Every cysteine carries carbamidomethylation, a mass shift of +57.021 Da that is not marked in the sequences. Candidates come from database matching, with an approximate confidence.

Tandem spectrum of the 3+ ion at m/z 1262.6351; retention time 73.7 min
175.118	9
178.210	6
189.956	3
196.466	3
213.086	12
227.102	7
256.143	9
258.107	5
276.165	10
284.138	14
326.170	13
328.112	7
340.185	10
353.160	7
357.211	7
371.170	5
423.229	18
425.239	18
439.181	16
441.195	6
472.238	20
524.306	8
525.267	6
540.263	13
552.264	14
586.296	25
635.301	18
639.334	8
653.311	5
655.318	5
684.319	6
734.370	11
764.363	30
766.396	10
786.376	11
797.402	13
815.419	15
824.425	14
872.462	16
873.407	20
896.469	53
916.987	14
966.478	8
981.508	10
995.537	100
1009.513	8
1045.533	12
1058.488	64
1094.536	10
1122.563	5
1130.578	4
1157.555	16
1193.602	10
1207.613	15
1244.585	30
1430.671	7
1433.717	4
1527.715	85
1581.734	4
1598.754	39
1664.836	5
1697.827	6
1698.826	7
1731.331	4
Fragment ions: 175.118: y1, 213.086: int. DP, 227.102: int. PE, 256.143: int. PW-CO, 258.107: int. AEG, 276.165: y2, 284.138: int. PW, 326.170: int. PDL, 328.112: int. DPD, 340.185: b3-NH3, 353.160: int. PWS-H2O, 357.211: b3, 371.170: int. PWS, 423.229: y3, 425.239: int. PDLV, 439.181: int. PDPE, 441.195: int. EVDP, 472.238: b4, 524.306: int. PDLVV, 552.264: b5-NH3, 586.296: y4, 653.311: int. PDPELT, 655.318: int. PWSVGQ, 684.319: b6, 764.363: y13^2, 786.376: y6, 797.402: b7, 815.419: b15-H2O^2, 824.425: b15^2, 873.407: y7, 896.469: b8, 995.537: b9, 1009.513: b19^2, 1058.488: y9, 1157.555: y10, 1207.613: b11, 1244.585: y11, 1430.671: y12, 1433.717: b13, 1527.715: y13, 1581.734: y14-NH3, 1598.754: y14, 1697.827: y15, 1698.826: y15 iso1
Candidate: KEVDPDLVVPDPELTLAEGAVAPWSVGQSAEYFTR
ID confidence: 0.99
Precursor error: -0.0 ppm | Cleavages seen: 23 of 34 | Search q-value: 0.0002 | Taxon: Mycolicibacterium smegmatis | Observed mass: 3784.883 Da | Order not shown by the fragments: K1-V3, P5-D6, P10-D11, P12-E13, L14-T15, L16-G19, G27-Q28, A30-E31

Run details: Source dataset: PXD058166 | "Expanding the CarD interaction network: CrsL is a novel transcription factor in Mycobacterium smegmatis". Sample organism: Mycolicibacterium smegmatis. The protease here was trypsin. Instrument: Orbitrap Fusion Lumos; fragmentation: HCD.